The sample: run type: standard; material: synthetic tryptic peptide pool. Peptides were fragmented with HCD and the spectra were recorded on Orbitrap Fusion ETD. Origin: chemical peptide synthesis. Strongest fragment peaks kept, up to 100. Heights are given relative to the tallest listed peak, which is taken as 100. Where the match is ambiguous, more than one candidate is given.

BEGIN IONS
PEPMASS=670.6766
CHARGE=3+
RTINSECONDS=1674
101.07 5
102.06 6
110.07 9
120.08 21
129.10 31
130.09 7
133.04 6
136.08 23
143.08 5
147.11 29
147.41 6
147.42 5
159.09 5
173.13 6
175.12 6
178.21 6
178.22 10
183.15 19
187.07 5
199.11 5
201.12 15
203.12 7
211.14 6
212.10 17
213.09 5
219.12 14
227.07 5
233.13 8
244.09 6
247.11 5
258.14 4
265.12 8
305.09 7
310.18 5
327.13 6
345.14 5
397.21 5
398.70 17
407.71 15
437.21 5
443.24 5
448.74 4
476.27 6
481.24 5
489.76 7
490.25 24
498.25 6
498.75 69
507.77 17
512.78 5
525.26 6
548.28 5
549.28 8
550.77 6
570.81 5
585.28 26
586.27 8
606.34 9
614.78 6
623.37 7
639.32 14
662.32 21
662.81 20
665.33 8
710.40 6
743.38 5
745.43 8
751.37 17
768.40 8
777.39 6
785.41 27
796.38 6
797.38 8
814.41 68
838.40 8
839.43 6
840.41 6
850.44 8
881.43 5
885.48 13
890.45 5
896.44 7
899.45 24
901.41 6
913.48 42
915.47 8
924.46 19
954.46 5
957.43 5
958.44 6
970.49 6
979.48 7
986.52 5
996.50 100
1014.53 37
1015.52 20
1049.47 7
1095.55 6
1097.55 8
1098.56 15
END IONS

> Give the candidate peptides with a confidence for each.
QTRLEGEVTPNSLSTSYK, 0.99

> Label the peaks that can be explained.
y1	147.11
y2	310.18
y3	397.21
y3(2+)	199.11
y4	498.25
y5	585.28
y7	785.41
y8	899.45
y9	996.50
y9(2+)	498.75
y10	1097.55
y10(2+)	549.28
b7	814.41
b7(2+)	407.71
b8	913.48
b9	1014.53
b9(2+)	507.77
y1-H2O	129.10
y1-NH3	130.09
y4-NH3	481.24
y8-H2O	881.43
y9-NH3	979.48
y9-H2O(2+)	489.76
y9-NH3(2+)	490.25
b2-H2O	212.10
b2-NH3	213.09
b7-H2O	796.38
b7-NH3	797.38
b7-H2O(2+)	398.70
b8-NH3	896.44
b8-NH3(2+)	448.74
a1	101.07
a8	885.48
a9	986.52
int(VT-CO)	173.13
int(EG)	187.07
int(VT)	201.12
imm. E	102.06
imm. Y	136.08
b9 13C	1015.52